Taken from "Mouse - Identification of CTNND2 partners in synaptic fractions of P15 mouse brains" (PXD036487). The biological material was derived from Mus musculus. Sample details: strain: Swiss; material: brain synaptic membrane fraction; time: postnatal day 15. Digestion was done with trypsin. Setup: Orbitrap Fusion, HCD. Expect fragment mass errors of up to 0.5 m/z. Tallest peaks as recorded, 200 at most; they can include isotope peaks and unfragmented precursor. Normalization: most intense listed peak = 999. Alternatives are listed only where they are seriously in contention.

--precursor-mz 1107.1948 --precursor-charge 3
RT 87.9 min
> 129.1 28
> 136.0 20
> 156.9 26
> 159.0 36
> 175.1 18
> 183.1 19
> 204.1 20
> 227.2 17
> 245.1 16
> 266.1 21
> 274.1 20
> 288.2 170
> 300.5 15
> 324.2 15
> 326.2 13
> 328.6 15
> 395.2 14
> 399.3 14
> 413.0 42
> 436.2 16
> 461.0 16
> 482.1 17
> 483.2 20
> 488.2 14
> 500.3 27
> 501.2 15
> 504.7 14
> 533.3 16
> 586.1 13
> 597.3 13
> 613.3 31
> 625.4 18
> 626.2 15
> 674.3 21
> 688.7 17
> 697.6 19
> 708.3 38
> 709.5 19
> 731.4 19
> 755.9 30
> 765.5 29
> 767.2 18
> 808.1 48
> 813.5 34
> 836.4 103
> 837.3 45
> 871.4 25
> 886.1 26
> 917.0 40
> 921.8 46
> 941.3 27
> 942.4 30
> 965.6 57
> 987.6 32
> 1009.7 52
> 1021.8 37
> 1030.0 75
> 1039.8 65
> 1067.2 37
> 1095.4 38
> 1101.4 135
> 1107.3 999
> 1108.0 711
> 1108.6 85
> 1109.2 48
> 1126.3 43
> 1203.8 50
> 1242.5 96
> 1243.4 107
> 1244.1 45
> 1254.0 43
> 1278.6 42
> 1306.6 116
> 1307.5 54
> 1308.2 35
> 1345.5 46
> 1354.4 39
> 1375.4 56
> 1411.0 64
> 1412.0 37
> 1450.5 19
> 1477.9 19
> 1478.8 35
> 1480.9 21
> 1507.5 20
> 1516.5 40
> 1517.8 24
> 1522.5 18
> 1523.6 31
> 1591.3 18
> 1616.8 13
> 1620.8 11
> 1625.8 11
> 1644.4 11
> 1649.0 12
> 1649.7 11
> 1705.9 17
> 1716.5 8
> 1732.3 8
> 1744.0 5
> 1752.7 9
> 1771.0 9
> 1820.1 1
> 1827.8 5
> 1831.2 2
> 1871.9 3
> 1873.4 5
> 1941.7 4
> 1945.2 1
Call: [Gln->pyro-Glu]-QETASAHGAPEESAEAVGHSFSLETSILPDLR
Confidence in the match: 0.99
Formula: C142H219N39O53; Intensity explained: 30%; Cleavages seen: 16 of 31; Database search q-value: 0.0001; Protein match: 3',5'-cyclic-AMP phosphodiesterase 4A (Pde4a, O89084); Location: 752-783; Precursor neutral mass: 3318.563 Da
Fragment matches:
175.1,y1
288.2,y2
613.3,y5
813.5,y7
1477.9,y13
808.1,y14 2+
1771.0,y16
886.1,y16 2+
1021.8,y19 2+
1242.5,y23 2+
1306.6,y25 2+
1375.4,y26 2+
413.0,b4
708.3,b7
765.5,b8
836.4,b9
1278.6,b13
1478.8,b15
1705.9,b18
965.6,b20 2+
1203.8,b24 2+
1254.0,b25 2+
1354.4,b27 2+
1516.5,b30 2+
1480.9,y29-H2O 2+
324.2,b3-H2O
395.2,b4-H2O
1030.0,b21-H2O 2+
1620.8,a17
1101.4,p-H2O 3+
709.5,b7 isotope
837.3,b9 isotope